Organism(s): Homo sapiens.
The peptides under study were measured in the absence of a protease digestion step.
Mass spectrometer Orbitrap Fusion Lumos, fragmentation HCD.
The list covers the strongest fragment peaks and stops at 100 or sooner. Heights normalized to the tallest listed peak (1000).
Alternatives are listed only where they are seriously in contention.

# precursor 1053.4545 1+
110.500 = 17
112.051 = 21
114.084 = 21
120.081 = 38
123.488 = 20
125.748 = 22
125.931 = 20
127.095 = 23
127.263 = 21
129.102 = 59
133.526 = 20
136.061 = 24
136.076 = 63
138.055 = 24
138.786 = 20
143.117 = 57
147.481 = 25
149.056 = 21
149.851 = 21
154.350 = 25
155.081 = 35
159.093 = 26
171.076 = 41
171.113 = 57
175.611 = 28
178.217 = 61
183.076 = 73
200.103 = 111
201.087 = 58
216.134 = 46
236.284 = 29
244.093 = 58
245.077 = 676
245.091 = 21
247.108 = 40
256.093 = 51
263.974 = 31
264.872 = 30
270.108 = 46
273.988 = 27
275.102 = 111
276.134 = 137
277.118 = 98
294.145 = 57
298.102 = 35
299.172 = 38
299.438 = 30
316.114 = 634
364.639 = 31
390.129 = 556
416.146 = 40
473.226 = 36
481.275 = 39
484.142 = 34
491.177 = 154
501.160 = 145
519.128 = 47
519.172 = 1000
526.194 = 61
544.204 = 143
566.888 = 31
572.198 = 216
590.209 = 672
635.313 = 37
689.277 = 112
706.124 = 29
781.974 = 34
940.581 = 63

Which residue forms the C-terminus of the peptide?
F = phenylalanine.

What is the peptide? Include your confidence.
{"(-17.03)-QYDEAVAQF": "99%"}

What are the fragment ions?
y2 +QF = 294.145, b2 +(-17.03)-QY = 275.102, b3 +D = 390.129, b4 +E = 519.172, b5 +A = 590.209, b6 +V = 689.277, y2-H2O = 276.134, b4-H2O = 501.160, b5-H2O = 572.198, a2 = 247.108, a4 = 491.177, internal-AV-CO = 143.117, internal-AV = 171.113, internal-EA-H2O = 183.076, internal-AQ = 200.103, internal-EA = 201.087, internal-DE = 245.077, internal-DEA-H2O = 298.102, internal-VAQ = 299.172, internal-DEA = 316.114, imm(F) = 120.081, imm(Y) = 136.076

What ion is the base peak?
The annotation at m/z 519.172 is b4, which stands for the first 4 residues (QYDE), charge 1+.

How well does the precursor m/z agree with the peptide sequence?
The calculated m/z comes out at 1053.4524, for an error of +2.0 ppm.